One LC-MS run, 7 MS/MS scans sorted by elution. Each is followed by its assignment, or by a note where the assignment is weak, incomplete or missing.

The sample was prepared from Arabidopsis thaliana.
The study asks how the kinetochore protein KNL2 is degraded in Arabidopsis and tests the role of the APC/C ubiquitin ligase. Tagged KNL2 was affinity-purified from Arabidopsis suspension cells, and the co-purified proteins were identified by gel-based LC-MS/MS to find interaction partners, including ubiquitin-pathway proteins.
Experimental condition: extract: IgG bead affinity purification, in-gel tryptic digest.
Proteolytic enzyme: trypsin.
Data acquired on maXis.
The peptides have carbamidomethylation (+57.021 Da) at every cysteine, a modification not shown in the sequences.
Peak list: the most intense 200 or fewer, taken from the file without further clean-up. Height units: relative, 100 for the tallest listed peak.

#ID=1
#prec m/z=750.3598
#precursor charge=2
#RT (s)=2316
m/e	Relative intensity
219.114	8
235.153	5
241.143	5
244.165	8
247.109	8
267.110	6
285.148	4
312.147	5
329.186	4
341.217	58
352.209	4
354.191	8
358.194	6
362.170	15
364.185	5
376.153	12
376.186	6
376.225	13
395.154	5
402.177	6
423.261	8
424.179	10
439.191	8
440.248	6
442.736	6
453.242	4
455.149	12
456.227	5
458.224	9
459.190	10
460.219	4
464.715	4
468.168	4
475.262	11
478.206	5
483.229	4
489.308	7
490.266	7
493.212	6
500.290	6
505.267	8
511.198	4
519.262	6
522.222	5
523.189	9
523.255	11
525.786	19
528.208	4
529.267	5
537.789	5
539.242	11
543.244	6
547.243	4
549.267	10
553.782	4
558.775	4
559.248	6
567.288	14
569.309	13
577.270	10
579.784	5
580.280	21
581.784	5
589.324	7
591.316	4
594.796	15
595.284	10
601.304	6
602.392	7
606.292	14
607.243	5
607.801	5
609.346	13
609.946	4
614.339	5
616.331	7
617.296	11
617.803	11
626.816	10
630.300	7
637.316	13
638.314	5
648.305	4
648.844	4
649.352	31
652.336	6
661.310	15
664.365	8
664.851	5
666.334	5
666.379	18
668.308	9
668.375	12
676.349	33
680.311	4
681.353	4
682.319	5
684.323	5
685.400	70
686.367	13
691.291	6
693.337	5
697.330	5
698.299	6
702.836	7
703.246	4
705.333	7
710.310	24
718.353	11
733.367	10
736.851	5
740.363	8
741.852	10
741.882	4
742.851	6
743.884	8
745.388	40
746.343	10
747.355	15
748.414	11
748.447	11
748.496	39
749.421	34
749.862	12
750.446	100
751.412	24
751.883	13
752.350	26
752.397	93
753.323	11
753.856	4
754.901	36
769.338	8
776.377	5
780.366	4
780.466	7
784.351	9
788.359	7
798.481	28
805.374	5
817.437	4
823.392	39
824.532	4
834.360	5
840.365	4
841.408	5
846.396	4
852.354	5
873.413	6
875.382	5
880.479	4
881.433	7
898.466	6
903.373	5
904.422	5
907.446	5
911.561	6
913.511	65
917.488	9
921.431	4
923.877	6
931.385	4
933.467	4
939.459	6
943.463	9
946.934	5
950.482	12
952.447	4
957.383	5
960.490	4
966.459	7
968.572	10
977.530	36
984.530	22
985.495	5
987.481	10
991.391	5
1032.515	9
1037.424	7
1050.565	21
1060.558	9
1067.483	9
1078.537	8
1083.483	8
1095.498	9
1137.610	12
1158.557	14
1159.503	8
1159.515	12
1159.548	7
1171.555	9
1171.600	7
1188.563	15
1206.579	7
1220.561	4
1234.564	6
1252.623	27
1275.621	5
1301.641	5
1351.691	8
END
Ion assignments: 244.165 (y2 +PK); 341.217 (y3 +P); 666.379 (y6 +PLD); 880.479 (y8 +VD); 977.530 (y9 +P); 247.109 (b2 +M[Oxidation]V); 376.153 (b3 +E); 523.189 (b4 +M[Oxidation]); 931.385 (b8); 1159.503 (b10 +LD); 649.352 (y6-NH3); 960.490 (y9-NH3); 1060.558 (y10-CH4SO); 553.782 (y10-H2O 2+); 459.190 (b4-CH4SO); 1095.498 (b10-CH4SO); 219.114 (a2); 741.852 (precursor-NH3 2+)
Suggested sequence: M[Oxidation]VEM[Oxidation]PVDPLDPPK, probability 90%
Looks chimeric with: YMQQSDVPEYLK, 2+, precursor 750.86. Ions: 423.261 (y3); 852.354 (b7); 950.482 (y8); 1078.537 (y9)

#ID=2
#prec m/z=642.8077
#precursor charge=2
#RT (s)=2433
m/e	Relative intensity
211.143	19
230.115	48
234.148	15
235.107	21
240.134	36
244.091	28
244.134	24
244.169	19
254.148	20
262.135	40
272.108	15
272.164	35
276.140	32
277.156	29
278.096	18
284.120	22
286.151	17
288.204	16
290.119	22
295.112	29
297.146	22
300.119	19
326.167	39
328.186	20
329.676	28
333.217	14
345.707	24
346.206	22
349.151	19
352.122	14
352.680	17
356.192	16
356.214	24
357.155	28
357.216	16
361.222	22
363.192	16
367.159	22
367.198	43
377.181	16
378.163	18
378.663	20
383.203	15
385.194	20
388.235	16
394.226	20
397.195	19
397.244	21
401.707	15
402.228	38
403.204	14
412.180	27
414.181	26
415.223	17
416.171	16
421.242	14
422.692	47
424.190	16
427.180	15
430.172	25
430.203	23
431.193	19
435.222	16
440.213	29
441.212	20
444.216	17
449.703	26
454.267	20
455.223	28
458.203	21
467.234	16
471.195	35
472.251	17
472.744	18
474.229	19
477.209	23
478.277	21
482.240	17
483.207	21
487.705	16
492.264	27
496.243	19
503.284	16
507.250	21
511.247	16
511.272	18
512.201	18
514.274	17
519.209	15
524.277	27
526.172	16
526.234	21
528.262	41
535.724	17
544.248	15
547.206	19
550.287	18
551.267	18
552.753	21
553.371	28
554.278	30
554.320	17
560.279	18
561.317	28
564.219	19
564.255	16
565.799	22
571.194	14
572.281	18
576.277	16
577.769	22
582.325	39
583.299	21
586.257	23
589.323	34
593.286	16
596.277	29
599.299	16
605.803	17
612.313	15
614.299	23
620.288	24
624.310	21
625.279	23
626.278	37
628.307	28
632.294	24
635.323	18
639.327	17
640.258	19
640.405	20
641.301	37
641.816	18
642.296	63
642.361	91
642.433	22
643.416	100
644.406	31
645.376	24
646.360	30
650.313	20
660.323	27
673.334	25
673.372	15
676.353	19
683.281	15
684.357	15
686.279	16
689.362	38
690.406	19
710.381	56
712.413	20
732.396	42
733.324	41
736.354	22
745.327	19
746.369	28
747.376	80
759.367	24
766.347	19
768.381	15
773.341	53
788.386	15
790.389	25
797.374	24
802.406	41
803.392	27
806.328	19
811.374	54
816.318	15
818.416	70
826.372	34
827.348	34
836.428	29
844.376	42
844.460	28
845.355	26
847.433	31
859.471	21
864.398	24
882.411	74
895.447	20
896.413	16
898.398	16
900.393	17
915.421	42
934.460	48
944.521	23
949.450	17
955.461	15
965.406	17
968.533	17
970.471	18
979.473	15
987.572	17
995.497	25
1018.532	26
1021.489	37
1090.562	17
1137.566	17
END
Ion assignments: 478.277 (y4); 811.374 (y7 +ADM[Oxidation]); 882.411 (y8 +A); 995.497 (y9 +L); 290.119 (b3 +MAS); 403.204 (b4 +L); 561.317 (y5-CH4SO); 747.376 (y7-CH4SO); 818.416 (y8-CH4SO); 864.398 (y8-H2O); 1018.532 (y10-CH4SO); 272.108 (b3-H2O); 385.194 (b4-H2O)
Suggested sequence: MASLAADM[Oxidation]FVGR, probability 90%

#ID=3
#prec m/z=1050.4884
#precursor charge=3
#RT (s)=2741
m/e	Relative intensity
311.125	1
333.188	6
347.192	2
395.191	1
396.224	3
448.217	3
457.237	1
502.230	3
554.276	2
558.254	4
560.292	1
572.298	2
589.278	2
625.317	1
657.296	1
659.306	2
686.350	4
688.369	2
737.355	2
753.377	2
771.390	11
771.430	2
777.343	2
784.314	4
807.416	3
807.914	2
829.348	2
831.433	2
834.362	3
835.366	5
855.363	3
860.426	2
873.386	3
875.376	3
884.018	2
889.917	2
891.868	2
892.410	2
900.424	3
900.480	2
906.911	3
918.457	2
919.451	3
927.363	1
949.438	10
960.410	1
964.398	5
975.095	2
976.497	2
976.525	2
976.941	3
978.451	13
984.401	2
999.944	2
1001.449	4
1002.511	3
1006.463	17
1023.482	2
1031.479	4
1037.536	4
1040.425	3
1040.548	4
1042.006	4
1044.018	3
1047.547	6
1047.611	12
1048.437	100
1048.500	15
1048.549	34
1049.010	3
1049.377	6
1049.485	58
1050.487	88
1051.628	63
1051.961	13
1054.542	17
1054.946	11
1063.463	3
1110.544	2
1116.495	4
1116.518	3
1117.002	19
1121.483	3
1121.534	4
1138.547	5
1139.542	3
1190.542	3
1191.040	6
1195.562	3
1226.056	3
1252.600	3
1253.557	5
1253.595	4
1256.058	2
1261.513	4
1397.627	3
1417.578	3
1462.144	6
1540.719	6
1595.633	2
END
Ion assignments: 949.438 (y18 2+); 1006.463 (y20 2+ +GG); 1116.495 (y22 2+ +GY); 1397.627 (y27 2+); 1462.144 (y28 2+ +E); 975.095 (y28 3+); 572.298 (b5); 771.390 (b7 +AQ); 918.457 (b8 +F); 1138.547 (b10 +GY); 1195.562 (b11 +G); 1252.600 (b12 +G); 892.410 (y17-NH3 2+); 554.276 (b5-H2O); 625.317 (b6-H2O); 753.377 (b7-H2O); 1110.544 (a10); 1050.487 (precursor 3+); 1139.542 (b10 isotope)
Suggested sequence: ILESEAQFGYGGPPPEEEEDYGGVRPGGGR, probability 90%

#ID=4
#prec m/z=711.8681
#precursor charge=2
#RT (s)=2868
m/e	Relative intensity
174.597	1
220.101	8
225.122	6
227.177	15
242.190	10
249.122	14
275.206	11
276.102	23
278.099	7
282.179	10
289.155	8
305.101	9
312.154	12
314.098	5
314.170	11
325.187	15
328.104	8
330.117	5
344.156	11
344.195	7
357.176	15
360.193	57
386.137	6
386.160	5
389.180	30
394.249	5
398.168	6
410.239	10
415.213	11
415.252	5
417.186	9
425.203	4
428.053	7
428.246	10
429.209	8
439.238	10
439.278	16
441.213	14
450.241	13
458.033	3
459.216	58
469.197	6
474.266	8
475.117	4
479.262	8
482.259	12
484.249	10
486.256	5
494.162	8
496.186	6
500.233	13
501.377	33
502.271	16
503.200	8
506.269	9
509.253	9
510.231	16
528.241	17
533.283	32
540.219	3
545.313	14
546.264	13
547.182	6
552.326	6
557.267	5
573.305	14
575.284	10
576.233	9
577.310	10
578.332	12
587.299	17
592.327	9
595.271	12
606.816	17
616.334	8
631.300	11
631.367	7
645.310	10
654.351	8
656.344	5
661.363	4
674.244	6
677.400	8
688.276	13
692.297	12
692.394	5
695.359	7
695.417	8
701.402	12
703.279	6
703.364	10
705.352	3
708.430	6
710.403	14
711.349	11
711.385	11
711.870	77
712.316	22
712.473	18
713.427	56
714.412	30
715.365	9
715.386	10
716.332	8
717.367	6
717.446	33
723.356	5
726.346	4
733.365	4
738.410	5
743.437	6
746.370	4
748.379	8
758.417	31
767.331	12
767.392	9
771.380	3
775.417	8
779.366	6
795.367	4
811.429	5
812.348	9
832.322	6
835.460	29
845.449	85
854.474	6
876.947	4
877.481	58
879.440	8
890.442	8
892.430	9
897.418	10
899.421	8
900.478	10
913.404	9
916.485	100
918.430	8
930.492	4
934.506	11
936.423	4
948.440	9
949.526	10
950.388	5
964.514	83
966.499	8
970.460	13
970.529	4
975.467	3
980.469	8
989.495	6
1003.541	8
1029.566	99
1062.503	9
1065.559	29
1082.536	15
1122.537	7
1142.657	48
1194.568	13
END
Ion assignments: 275.206 (y2 +KK); 501.377 (y4 +LL); 717.446 (y6 +TD); 877.481 (y7 +C); 439.238 (y7 2+); 964.514 (y8 +S); 1065.559 (y9 +T); 533.283 (y9 2+); 606.816 (y10 2+ +F); 656.344 (y11 2+ +V); 459.216 (b4); 546.264 (b5 +S); 441.213 (b4-H2O); 528.241 (b5-H2O); 688.276 (b6-H2O); 703.364 (precursor-NH3 2+); 711.870 (precursor 2+); 496.186 (internal FTSC)
Suggested sequence: [Gln->pyro-Glu]-QVFTSCTDLLKK, probability 99%

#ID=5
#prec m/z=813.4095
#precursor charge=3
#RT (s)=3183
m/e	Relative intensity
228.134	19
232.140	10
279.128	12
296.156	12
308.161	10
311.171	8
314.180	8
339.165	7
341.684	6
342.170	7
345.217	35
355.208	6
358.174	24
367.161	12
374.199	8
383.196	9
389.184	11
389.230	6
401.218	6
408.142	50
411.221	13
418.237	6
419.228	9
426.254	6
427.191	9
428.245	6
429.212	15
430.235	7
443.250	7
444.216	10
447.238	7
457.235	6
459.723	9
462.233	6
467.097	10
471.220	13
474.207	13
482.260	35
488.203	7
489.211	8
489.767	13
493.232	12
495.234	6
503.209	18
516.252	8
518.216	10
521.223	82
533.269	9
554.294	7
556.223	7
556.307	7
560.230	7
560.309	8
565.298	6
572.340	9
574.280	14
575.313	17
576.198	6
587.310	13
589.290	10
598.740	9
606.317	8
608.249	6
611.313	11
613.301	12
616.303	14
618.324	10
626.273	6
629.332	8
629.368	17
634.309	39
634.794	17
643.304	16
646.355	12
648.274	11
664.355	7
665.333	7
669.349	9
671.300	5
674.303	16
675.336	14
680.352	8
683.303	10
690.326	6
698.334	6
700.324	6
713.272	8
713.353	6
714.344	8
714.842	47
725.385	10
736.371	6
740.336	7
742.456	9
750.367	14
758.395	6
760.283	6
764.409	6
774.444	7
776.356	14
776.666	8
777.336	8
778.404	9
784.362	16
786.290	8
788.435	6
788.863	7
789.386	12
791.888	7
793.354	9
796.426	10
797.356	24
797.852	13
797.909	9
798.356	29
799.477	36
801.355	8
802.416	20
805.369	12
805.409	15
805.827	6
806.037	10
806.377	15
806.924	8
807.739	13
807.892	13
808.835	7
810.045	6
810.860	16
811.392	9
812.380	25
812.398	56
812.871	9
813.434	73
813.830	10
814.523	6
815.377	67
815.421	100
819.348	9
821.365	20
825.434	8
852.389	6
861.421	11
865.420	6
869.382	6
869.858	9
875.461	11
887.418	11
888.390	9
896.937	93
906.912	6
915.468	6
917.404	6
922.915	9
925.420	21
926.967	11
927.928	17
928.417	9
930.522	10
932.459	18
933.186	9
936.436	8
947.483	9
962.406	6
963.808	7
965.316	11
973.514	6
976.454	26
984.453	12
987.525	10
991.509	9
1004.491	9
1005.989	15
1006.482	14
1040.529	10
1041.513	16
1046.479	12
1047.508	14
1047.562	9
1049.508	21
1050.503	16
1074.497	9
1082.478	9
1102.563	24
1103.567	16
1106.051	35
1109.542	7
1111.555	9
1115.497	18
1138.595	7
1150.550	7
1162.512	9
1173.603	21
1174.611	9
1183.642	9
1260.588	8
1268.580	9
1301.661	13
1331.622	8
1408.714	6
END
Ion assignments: 339.165 (y5 2+); 861.421 (y7 +PS); 1111.555 (y9 +HL); 896.937 (y17 2+); 932.459 (y18 2+ +A); 1005.989 (y19 2+ +F); 1049.508 (y20 2+ +S); 1106.051 (y21 2+ +L); 228.134 (b2 +IN); 428.245 (b4 +LS); 575.313 (b5 +F); 646.355 (b6 +A); 411.221 (b4-NH3); 629.332 (b6-NH3); 725.385 (b7-H2O); 796.426 (b8-H2O); 807.739 (precursor-NH3 3+); 1006.482 (y19 2+ isotope)
Suggested sequence: INLSFAPATGGSNPHLPSMEELR, probability 90%

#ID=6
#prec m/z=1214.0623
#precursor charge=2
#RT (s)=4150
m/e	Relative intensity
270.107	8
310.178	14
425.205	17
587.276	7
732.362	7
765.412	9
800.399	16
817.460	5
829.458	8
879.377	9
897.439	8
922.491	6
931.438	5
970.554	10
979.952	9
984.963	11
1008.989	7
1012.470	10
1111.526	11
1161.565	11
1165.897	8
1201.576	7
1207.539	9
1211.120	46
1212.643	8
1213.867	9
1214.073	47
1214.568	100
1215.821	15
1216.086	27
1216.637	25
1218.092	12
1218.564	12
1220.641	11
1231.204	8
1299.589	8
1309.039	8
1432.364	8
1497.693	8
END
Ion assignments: 310.178 (y2 +YK); 425.205 (y3 +D); 897.439 (y8); 1012.470 (y9 +D); 1111.526 (y10 +V); 984.963 (y18 2+); 800.399 (b7); 931.438 (b8 +M); 1201.576 (b11 +QAA); 1299.589 (b12-NH3); 1214.073 (precursor 2+); 1214.568 (precursor 2+ isotope)
Suggested sequence: ESEILDLMQAADVDNSGTIDYK, probability 90%

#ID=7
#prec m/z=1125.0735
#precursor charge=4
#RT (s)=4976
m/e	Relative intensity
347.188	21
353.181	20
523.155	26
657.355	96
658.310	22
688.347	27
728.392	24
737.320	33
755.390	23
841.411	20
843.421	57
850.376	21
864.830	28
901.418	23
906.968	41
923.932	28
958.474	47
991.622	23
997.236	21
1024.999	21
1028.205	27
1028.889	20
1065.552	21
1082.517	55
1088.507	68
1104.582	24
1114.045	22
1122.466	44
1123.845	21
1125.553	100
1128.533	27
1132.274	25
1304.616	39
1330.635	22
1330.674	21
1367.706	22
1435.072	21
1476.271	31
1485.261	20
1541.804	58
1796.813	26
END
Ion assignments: 347.188 (y3 +AEK); 657.355 (y6 +PNV); 728.392 (y7 +A); 843.421 (y8 +D); 1088.507 (y10 +MN); 688.347 (b12 2+); 906.968 (b16 2+); 1476.271 (b26-NH3 2+)
Suggested sequence: IFEFLHGSTIETPIINQANCQQIITVLIQSMNDAPNVAEK, probability 60%